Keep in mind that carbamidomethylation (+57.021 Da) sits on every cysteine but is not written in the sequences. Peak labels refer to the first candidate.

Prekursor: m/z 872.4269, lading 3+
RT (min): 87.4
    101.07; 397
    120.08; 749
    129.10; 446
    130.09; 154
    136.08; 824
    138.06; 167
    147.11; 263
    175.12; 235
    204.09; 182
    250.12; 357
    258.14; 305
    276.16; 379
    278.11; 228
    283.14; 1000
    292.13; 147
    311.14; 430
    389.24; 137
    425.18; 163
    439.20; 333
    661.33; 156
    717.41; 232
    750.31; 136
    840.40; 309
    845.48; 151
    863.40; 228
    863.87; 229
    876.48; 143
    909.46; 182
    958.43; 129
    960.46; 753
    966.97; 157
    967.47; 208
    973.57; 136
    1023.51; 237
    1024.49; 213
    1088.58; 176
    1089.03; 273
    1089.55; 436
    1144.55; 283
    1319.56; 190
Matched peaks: 147.11: y1 | 276.16: y2 | 389.24: y3 | 717.41: y6 | 845.48: y7 | 973.57: y8 | 1088.58: y9 | 909.46: y15^2 | 966.97: y16^2 | 1023.51: y17^2 | 1089.03: y18^2 | 311.14: b2 | 439.20: b3 | 129.10: y1-H2O | 130.09: y1-NH3 | 258.14: y2-H2O | 1144.55: y19-NH3^2 | 283.14: a2 | 292.13: int. YQ | 101.07: imm. Q | 120.08: imm. F | 136.08: imm. Y | 967.47: y16^2 M+1
Potential peptides:
#1 FYQMLDDKDEEIDKQSQLIEK	99%
Elemental formula: C114H179N27O41S; Bonds covered: 12 of 20; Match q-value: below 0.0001; Order not fixed by the main ion series: F1-Y2, D7-I12, S16-L18

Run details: The sample originates from Dreissena rostriformis bugensis. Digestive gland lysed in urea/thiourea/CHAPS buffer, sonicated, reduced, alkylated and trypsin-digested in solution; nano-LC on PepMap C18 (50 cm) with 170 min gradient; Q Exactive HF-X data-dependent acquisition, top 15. Proteins were cut into peptides with trypsin. Source instrument: Q Exactive HF-X.